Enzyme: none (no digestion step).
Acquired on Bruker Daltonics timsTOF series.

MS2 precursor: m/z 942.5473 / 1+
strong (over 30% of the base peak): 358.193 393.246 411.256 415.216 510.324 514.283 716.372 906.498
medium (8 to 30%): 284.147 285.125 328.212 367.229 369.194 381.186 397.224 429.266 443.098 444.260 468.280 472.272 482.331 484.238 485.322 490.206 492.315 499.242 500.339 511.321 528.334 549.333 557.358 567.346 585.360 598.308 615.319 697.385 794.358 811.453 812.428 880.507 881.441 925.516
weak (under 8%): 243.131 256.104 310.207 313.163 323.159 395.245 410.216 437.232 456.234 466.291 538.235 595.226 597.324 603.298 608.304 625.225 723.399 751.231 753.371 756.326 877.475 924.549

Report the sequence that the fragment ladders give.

Since the precursor at m/z 942.5473 has charge 1+, its neutral mass is 941.540 Da.

y ladder as read from the C-terminus, with water plus a proton (19.018) as the base:
y ion 358.193: +339.175 = a gap, left open
y ion 415.216: +57.023 = G
y ion 514.283: +99.067 = V
y ion 615.319: +101.036 = T
y ion 716.372: +101.053 = T
What is left from the last y ion to MH+: 226.18 = a mass that would fit L/I + L/I

From the N-terminus, the b series, with one proton (1.007) as its origin:
b ion 328.212: +327.205 = a gap, left open
b ion 429.266: +101.054 = T
b ion 528.334: +99.068 = V
b ion 585.360: +57.026 = G
b ion 811.453: +226.093 = a gap that could be E + P
Between the last b ion and the whole peptide (MH+ - H2O): 113.08 = L/I

Partial sequence: (226.18 Da)TTVG(226.093 Da)L. L is written for L/I.

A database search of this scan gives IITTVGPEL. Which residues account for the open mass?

- II: calculated 226.168, observed 226.18
- PE: calculated 226.095, observed 226.093
Total: 941.543 Da calculated, 941.540 Da from the precursor.

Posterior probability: 99%
Matched peaks: 243.131 [y_2-H2O], 328.212 [b_3], 358.193 [y_3], 411.256 [b_4-H2O], 415.216 [y_4], 429.266 [b_4], 500.339 [a_5], 510.324 [b_5-H2O], 511.321 [b_5-H2O isotope], 514.283 [y_5], 528.334 [b_5], 557.358 [a_6], 567.346 [b_6-H2O], 585.360 [b_6], 597.324 [y_6-H2O], 615.319 [y_6], 716.372 [y_7], 811.453 [b_8], 924.549 [precursor-H2O], 925.516 [precursor-NH3]